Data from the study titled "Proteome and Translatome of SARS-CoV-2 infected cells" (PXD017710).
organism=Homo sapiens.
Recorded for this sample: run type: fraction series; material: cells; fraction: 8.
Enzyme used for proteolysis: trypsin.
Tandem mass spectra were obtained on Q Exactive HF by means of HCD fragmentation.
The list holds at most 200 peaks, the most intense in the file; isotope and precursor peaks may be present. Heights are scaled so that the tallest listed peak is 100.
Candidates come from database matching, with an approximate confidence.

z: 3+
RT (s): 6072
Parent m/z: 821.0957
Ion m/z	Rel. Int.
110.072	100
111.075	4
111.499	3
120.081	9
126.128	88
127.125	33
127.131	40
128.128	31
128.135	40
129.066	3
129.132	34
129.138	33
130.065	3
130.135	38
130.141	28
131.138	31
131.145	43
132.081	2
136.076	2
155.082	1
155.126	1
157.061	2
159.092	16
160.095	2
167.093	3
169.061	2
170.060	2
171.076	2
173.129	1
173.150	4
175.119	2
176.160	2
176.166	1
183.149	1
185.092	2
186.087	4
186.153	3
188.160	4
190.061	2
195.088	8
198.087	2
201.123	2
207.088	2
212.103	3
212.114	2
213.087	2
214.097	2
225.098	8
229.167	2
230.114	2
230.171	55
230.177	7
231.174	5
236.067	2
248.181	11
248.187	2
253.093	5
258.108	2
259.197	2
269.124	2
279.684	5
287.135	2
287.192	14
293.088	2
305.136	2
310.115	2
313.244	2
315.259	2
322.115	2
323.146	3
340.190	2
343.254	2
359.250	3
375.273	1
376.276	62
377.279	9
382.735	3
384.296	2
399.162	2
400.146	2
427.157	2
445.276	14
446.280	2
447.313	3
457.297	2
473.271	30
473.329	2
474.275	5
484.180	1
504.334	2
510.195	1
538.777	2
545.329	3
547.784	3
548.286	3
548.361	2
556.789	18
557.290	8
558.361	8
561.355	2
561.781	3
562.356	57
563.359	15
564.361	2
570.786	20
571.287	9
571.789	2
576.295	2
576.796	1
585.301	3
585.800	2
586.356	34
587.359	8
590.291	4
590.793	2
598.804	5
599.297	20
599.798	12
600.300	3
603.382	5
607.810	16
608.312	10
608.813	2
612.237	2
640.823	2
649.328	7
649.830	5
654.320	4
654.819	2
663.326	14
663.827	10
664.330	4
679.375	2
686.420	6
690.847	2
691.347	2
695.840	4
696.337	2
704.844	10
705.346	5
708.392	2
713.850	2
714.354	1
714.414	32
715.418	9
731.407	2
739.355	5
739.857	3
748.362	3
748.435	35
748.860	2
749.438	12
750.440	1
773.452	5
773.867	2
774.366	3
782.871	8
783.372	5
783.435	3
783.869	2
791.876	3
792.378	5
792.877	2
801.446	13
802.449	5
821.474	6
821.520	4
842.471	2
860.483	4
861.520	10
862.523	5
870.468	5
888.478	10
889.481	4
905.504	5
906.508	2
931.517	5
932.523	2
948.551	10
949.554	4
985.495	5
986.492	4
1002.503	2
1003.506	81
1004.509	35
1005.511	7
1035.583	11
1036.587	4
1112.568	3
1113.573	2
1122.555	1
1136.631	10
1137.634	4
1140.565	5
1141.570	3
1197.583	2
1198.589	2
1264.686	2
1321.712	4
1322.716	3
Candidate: (tmt)-GWLQSSDHGQTSSLWWK(tmt)
Confidence in the match: 0.99
Close rivals: n/a
Explained intensity: 83%
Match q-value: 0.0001
Protein match: p53 apoptosis effector related to PMP-22 (PERP, Q96FX8)
Residues: 34-50
Precursor neutral mass: 2460.265 Da
Fragment annotation: imm. H 110.072, imm. H isotope 111.075, tag reporter 126.128, tag reporter 127.125, tag reporter 127.131, tag reporter 128.128, tag reporter 128.135, tag reporter 129.132, tag reporter 129.138, tag reporter 130.135, tag reporter 130.141, tag reporter 131.138, tag reporter 131.145, imm. W 159.092, imm. W isotope 160.095, internal HG-CO 167.093, internal SL-CO 173.129, internal GQ 186.087, internal HG 195.088, internal SL 201.123, internal QT-H2O 212.103, internal DH-CO 225.098, internal QT 230.114, tag ion 230.171, tag ion isotope 231.174, internal DH 253.093, a1 259.197, internal GQT-H2O 269.124, internal GQT 287.135, b1 287.192, internal DHG 310.115, internal HGQ 323.146, y1-NH3 359.250, y1 376.276, y1 isotope 377.279, internal SSDH 427.157, a2 445.276, a2 isotope 446.280, b2 473.271, b2 isotope 474.275, y2-NH3 545.329, a3 558.361, b8-H2O++ 561.781, y2 562.356, y2 isotope 563.359, y2 2nd isotope 564.361, b8++ 570.786, b8++ isotope 571.287, b8++ 2nd isotope 571.789, b3 586.356, b3 isotope 587.359, b9-H2O++ 590.291, b9-H2O++ isotope 590.793, b9++ 599.297, b9++ isotope 599.798, b9++ 2nd isotope 600.300, b10-H2O++ 654.320, b10-H2O++ isotope 654.819, b10++ 663.326, b10++ isotope 663.827, b10++ 2nd isotope 664.330, a4 686.420, b11-H2O++ 704.844, b11-H2O++ isotope 705.346, b11++ 713.850, b11++ isotope 714.354, b4 714.414, b4 isotope 715.418, y3-NH3 731.407, b12-H2O++ 748.362, y3 748.435, b12-H2O++ isotope 748.860, y3 isotope 749.438, y3 2nd isotope 750.440, a5 773.452, b5-H2O 783.435, b13-H2O++ 791.876, b13-H2O++ isotope 792.378, b13-H2O++ 2nd isotope 792.877, b5 801.446, b5 isotope 802.449, a6 860.483, y4 861.520, y4 isotope 862.523, b6-H2O 870.468, b6 888.478, b6 isotope 889.481, y5-NH3 931.517, y5-NH3 isotope 932.523, y5 948.551, y5 isotope 949.554, b7-H2O 985.495, b7-H2O isotope 986.492, b7 1003.506, b7 isotope 1004.509, b7 2nd isotope 1005.511, y6 1035.583, y6 isotope 1036.587, a8 1112.568, a8 isotope 1113.573, b8-H2O 1122.555, y7 1136.631, y7 isotope 1137.634, b8 1140.565, b8 isotope 1141.570, b9 1197.583, b9 isotope 1198.589, y8 1264.686, y9 1321.712, y9 isotope 1322.716